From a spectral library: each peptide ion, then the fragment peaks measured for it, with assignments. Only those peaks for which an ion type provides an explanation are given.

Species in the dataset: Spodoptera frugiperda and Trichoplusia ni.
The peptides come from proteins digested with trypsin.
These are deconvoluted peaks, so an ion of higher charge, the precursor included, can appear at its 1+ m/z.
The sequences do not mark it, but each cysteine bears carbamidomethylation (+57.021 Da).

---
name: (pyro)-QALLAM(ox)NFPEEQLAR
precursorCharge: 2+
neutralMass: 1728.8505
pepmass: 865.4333
mz_array: [120.081, 155.081, 157.134, 158.093, 175.119, 185.128, 199.109, 199.181, 219.080, 227.102, 227.176, 246.156, 262.086, 268.166, 296.161, 333.122, 356.147, 359.241, 381.250, 409.154, 409.247, 480.192, 480.283, 487.298, 598.328, 616.343, 627.323, 745.385, 824.426, 825.414, 842.436, 888.429, 989.505, 1086.527, 1103.546, 1186.580, 1250.583, 1257.629, 1321.617]
intensity_array: [0.199, 0.025, 0.042, 0.040, 0.325, 0.051, 0.016, 0.044, 0.079, 0.058, 0.016, 0.083, 0.086, 0.045, 0.104, 0.109, 0.031, 0.043, 0.144, 0.029, 0.315, 0.039, 0.202, 0.113, 0.022, 0.108, 0.029, 0.035, 0.059, 0.067, 1.000, 0.038, 0.217, 0.050, 0.320, 0.218, 0.042, 0.177, 0.065]
ion: ["imm(F)", "a2", "internal-AL-CO", "y1-NH3", "y1", "internal-AL", "internal-PE-CO", "internal-LL-CO", "internal-AM(ox)", "internal-PE", "internal-LL", "y2", "internal-M(ox)N", "a3", "b3", "internal-AM(ox)N", "internal-PEE", "y3", "a4", "internal-M(ox)NF", "b4", "internal-AM(ox)NF", "b5", "y4", "y5-H2O", "y5", "b6", "y6", "y7-H2O", "y7-NH3", "y7", "b8", "y8", "y9-NH3", "y9", "y10-CH4SO", "y10", "y11-CH4SO", "y11"]
Conf.: 99%

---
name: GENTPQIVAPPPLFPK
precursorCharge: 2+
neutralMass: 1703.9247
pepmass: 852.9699
mz_array: [120.081, 129.102, 130.086, 147.113, 159.077, 187.071, 244.166, 268.164, 301.115, 308.195, 339.203, 358.212, 384.151, 391.235, 402.162, 405.251, 438.272, 455.268, 509.310, 552.319, 601.372, 698.425, 795.477, 866.514, 965.589, 1078.669, 1303.786]
intensity_array: [0.218, 0.151, 0.062, 0.118, 0.070, 0.157, 0.303, 0.058, 0.066, 0.040, 0.291, 0.033, 0.034, 0.100, 0.104, 0.113, 0.081, 0.085, 0.046, 0.324, 0.078, 0.252, 1.000, 0.313, 0.162, 0.103, 0.116]
ion: ["imm(F)", "y1-H2O", "y1-NH3", "y1", "a2", "b2", "y2", "internal-VAP", "b3", "internal-PPL", "internal-PQI", "internal-PLF", "b4-H2O", "y3", "b4", "internal-PPPL", "internal-PQIV", "internal-PPLF", "internal-PQIVA", "internal-PPPLF", "y5", "y6", "y7", "y8", "y9", "y10", "y12"]
Conf.: 99%

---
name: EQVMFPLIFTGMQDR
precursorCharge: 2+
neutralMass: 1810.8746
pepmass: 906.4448
mz_array: [120.081, 158.092, 159.076, 175.119, 183.149, 200.139, 203.121, 211.144, 217.134, 228.134, 230.113, 231.116, 240.098, 241.081, 244.093, 245.129, 249.123, 251.122, 258.108, 279.116, 324.228, 339.166, 357.176, 401.175, 470.206, 471.196, 471.299, 488.219, 549.242, 606.266, 707.312, 837.356, 854.381, 967.467, 1080.550, 1159.595, 1160.587, 1177.603, 1306.656, 1324.672, 1455.712, 1554.781]
intensity_array: [0.079, 0.012, 0.011, 0.166, 0.086, 0.015, 0.032, 0.094, 0.011, 0.024, 0.013, 0.053, 0.266, 0.039, 0.011, 0.015, 0.021, 0.039, 0.360, 0.028, 0.048, 0.442, 0.268, 0.014, 0.041, 0.011, 0.017, 0.039, 0.011, 0.067, 0.069, 0.015, 0.222, 0.115, 0.053, 0.014, 0.041, 1.000, 0.018, 0.259, 0.189, 0.081]
ion: ["imm(F)", "y1-NH3", "internal-TG", "y1", "internal-PL-CO", "internal-QV-CO", "internal-VM-CO", "internal-PL", "internal-FP-CO", "internal-QV", "a2", "internal-VM", "b2-H2O", "b2-NH3", "internal-QD", "internal-FP", "internal-FT", "internal-MF-CO", "b2", "internal-MF", "internal-PLI", "b3-H2O", "b3", "y3-NH3", "b4-H2O", "b4-NH3", "internal-FPLI", "b4", "y4", "y5", "y6", "y7-NH3", "y7", "y8", "y9", "y10-H2O", "y10-NH3", "y10", "y11-H2O", "y11", "y12", "y13"]
Conf.: 99%

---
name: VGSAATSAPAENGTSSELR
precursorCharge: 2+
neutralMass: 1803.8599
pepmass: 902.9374
mz_array: [141.102, 157.097, 159.076, 169.097, 173.092, 175.119, 198.087, 212.103, 216.098, 226.118, 230.113, 240.134, 244.129, 287.135, 288.203, 297.155, 315.166, 358.210, 368.193, 386.204, 469.242, 504.280, 556.270, 574.286, 580.779, 627.309, 692.358, 749.378, 846.397, 863.420, 992.464, 1063.500, 1142.548, 1143.530, 1160.553, 1214.557, 1231.590, 1300.623, 1318.622, 1402.653, 1419.668, 1490.704]
intensity_array: [0.011, 0.022, 0.020, 0.013, 0.024, 0.065, 0.053, 0.014, 0.039, 0.058, 0.014, 0.016, 0.051, 0.096, 0.078, 0.057, 0.026, 0.023, 0.035, 0.028, 0.046, 0.014, 0.028, 0.011, 0.041, 0.040, 0.012, 0.048, 0.016, 0.093, 0.046, 0.047, 0.031, 0.076, 1.000, 0.012, 0.210, 0.012, 0.260, 0.010, 0.210, 0.064]
ion: ["internal-AP-CO", "b2", "internal-SA", "internal-AP", "internal-AT", "y1", "internal-GSA-H2O", "internal-SAA-H2O", "internal-GSA", "b3-H2O", "internal-SAA", "internal-APA", "b3", "internal-GSAA", "y2", "b4-H2O", "b4", "a5", "b5-H2O", "b5", "b6-H2O", "y4", "b7-H2O", "b7", "y11++", "b8-H2O", "y6", "y7", "y8-NH3", "y8", "y9", "y10", "y11-H2O", "y11-NH3", "y11", "b14", "y12", "y13-H2O", "y13", "y14-NH3", "y14", "y15"]
Conf.: 99%